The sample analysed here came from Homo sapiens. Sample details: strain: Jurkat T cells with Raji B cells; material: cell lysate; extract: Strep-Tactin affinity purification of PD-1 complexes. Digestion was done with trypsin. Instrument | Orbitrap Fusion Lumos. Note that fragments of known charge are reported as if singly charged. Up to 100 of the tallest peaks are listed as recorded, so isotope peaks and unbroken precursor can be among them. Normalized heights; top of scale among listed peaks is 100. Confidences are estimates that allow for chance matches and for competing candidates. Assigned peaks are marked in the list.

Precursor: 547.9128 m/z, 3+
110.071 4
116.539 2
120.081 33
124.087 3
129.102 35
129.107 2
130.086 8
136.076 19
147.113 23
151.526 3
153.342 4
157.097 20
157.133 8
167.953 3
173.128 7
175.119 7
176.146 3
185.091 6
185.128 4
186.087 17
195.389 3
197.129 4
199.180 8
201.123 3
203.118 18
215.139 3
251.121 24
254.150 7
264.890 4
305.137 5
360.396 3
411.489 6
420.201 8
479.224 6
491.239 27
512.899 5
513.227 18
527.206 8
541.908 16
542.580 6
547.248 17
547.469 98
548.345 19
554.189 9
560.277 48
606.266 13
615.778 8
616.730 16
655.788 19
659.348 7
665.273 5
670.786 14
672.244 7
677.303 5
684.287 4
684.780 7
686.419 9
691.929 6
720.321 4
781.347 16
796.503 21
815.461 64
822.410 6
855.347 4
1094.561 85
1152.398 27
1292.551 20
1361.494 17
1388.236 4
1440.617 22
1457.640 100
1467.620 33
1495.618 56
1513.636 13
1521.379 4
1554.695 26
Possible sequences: unknown